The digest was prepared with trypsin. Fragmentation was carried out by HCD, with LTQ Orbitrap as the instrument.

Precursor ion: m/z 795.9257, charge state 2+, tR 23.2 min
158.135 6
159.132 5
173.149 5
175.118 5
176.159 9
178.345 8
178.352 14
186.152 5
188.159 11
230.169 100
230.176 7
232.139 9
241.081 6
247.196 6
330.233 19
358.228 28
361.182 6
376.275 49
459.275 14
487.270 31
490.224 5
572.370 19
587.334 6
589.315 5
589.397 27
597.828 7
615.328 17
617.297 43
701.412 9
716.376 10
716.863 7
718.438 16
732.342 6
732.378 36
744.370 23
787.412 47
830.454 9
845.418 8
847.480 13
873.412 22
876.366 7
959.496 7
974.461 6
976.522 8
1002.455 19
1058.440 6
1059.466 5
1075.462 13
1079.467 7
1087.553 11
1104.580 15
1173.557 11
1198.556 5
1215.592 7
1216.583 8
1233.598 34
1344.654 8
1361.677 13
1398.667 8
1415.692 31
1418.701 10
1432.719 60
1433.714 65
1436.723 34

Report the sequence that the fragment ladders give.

The precursor's neutral mass is 1589.837 Da, given m/z 795.9257 and charge 2+.

The y-ion series, read from the C-terminus, with a start of 19.018 (water plus a proton):
y1 376.275: +357.257 = K(+229.16)
y3 589.397: +213.122 = a gap, perhaps G + R, or N + V
y4 718.438: +129.041 = E
y5 847.480: +129.042 = E
y6 976.522: +129.042 = E
y7 1104.580: +128.058 = Q
Remainder from the last y ion to MH+: 486.26 = a gap, perhaps A + W, or C(+57.02) + P, or E + Q, after taking off the terminal +229.16

Reading the b ions from the N-terminus, with a proton (1.007) as the start:
b1 358.228: +357.221 = Q with the terminal +229.16
b2 487.270: +129.042 = E
b3 615.328: +128.058 = Q
b4 744.370: +129.042 = E
b5 873.412: +129.042 = E
b6 1002.455: +129.043 = E
b7 1059.466: +57.011 = G
End of the b ladder to MH+ - H2O: 513.37 = a gap, perhaps K(+229.16) + R

From b 1059.466, y 376.275 and the neutral mass: 156.11 = R

Assigned peptide (+229.16)-QEQEEEGRK(+229.16), theoretical mass 1589.841 Da.

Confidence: secure
Annotated peaks: 230.169 is whole tag | 330.233 is a1 | 358.228 is b1 | 376.275 is y1 | 459.275 is a2 | 487.270 is b2 | 572.370 is y3-NH3 | 587.334 is a3 | 589.397 is y3 | 615.328 is b3 | 701.412 is y4-NH3 | 716.376 is a4 | 718.438 is y4 | 744.370 is b4 | 787.412 is p-NH3++ | 830.454 is y5-NH3 | 845.418 is a5 | 847.480 is y5 | 873.412 is b5 | 959.496 is y6-NH3 | 974.461 is a6 | 976.522 is y6 | 1002.455 is b6 | 1059.466 is b7 | 1087.553 is y7-NH3 | 1104.580 is y7 | 1198.556 is b8-NH3